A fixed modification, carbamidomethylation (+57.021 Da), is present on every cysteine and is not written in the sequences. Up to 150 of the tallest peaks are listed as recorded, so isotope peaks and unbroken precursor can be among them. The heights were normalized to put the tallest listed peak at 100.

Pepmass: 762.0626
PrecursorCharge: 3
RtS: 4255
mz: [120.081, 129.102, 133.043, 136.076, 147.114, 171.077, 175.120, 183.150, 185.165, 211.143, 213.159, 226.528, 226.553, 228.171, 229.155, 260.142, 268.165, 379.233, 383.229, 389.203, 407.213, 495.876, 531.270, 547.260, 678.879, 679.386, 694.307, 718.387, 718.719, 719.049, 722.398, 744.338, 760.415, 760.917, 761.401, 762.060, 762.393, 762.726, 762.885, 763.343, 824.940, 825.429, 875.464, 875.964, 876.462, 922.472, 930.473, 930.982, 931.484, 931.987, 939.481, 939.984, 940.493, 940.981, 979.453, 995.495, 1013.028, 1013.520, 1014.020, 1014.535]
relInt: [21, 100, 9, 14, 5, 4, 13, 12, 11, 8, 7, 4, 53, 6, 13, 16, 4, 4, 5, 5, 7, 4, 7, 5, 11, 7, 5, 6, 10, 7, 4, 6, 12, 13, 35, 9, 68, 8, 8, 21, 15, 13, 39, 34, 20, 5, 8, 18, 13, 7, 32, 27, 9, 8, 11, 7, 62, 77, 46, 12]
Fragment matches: Imm-F (120.081), Imm-Y (136.076), y1 (175.120), b2 (260.142), b3-H2O (389.203), b3 (407.213), y12++ (678.879), y12++ iso1 (679.386), y18+++ (718.387), y18+++ iso1 (718.719), y18+++ iso2 (719.049), y13++ (760.415), y13++ iso1 (760.917), y14++ (824.940), y15++ (875.464), y15++ iso1 (875.964), y15++ iso2 (876.462), y16-NH3++ (930.982), y16-NH3++ iso1 (931.484), y16-NH3++ iso2 (931.987), y17++ (1013.028), y17++ iso1 (1013.520), y17++ iso2 (1014.020)
Likeliest peptide: MKFQTEYGEVEITVNAIRR (confidence 0.90)
Modified residues: none; Formula: C100H162N28O31S; Backbone bonds with an ion: 8 of 18; Source protein: Asp23/Gls24 family envelope stress response protein (Ferpe_0054, H9U9M3); Residues: 1-19; Taxon: Fervidobacterium pennivorans; Neutral mass: 2283.166 Da; Order not fixed by the main ion series: G8-R18

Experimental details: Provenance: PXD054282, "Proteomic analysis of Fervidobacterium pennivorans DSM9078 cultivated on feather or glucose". Sample from Fervidobacterium pennivorans DSM 9078. The sample: strain: DSM 9078; genome: CP003260. The proteins had been digested by trypsin. Instrument: Orbitrap Exploris 480.